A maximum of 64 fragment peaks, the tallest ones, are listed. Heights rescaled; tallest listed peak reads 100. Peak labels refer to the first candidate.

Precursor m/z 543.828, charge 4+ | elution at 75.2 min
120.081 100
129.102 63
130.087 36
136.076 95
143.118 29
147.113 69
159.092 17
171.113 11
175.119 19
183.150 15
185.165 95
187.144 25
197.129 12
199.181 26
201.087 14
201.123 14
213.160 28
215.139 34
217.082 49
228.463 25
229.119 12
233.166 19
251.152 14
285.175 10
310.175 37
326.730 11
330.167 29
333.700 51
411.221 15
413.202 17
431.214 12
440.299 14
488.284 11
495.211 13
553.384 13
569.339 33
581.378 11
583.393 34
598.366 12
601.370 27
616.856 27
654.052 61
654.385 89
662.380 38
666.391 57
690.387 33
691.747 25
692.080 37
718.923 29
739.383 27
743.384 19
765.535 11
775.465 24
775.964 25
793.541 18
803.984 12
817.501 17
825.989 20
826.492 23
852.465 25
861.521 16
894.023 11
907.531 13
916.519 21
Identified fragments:
mz,ion
147.113,y1
310.175,y2
411.221,y3
616.856,y11++
690.387,y12++
654.052,y17+++
691.747,y18+++
213.160,b2
583.393,b5
129.102,y1-H2O
130.087,y1-NH3
233.166,b4-NH3++
185.165,a2
120.081,imm F
136.076,imm Y
654.385,y17+++ isotope
692.080,y18+++ isotope
Top hit: VIIRTPIFGGRPLDILTYK (confidence 90%)
Formula: C103H170N26O25
Bonds covered: 8 of 18
Protein: DNA polymerase theta (POLQ, O75417)
Position in protein: 457-475
Species: Homo sapiens

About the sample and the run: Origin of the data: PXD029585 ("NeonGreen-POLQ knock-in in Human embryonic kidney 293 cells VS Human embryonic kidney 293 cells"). Organism(s): Homo sapiens. Conditions of this sample: strain: HEK-293T; material: nuclear extract; extract: mNeonGreen-Trap immunoprecipitation. Cleavage enzyme: trypsin. The peptide ions were fragmented by HCD; the mass spectrometer was Orbitrap Exploris 480.